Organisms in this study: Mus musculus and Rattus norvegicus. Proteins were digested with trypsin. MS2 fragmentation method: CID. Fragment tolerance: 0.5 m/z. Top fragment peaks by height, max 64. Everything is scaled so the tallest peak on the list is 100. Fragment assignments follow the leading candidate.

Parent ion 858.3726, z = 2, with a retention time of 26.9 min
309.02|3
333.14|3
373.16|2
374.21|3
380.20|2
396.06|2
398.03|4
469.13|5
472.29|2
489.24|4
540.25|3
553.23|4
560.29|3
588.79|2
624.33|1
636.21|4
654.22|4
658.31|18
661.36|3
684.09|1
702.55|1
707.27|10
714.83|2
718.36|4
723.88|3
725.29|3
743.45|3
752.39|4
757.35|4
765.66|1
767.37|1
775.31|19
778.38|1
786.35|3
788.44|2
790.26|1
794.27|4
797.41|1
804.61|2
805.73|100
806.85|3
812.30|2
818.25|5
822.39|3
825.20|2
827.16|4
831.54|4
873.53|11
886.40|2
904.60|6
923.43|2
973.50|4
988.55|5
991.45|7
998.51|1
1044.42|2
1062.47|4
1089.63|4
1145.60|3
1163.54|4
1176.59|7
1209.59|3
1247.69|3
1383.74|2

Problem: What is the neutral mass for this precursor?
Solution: Subtract 1.00728 from the m/z and multiply the result by 2: 1714.731 Da.

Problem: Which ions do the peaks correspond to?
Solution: y3+ +QAR 374.21, y4+ +D 489.24, y5+ +A 560.29, y6+ +T 661.36, y7+ +G 718.36, y8+ +G 775.31, y10+ +SE 991.45, y11+ +A 1062.47, y12+ +T 1163.54, y15++ +PGE 723.88, y16++ +G 752.39, b6+ 553.23, b7+ +T 654.22, b8+ +A 725.29, b9+ +S 812.30, y4-NH3+ 472.29, y8-H2O+ 757.35, y9-H2O+ 886.40, y10-H2O+ 973.50, y12-H2O+ 1145.60, b7-H2O+ 636.21, b8-H2O+ 707.27, b10-H2O+ 923.43, b14-H2O+ 1209.59

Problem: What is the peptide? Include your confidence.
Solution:
1. (-17.03)-QTGPGETASEGGTADQAR (prob. 0.99)

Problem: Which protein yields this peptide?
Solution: Cystin 1 (Cys1, A0A0R4J216, Mus musculus), residues 22 to 39.

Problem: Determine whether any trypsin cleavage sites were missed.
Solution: No.

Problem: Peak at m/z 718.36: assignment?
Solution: m/z 718.36 is due to y7+, that is, the last 7 residues (GTADQAR), charge 1+.

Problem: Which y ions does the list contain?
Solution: y3, y4, y5, y6, y7, y8, y10, y11, y12, y15 and y16.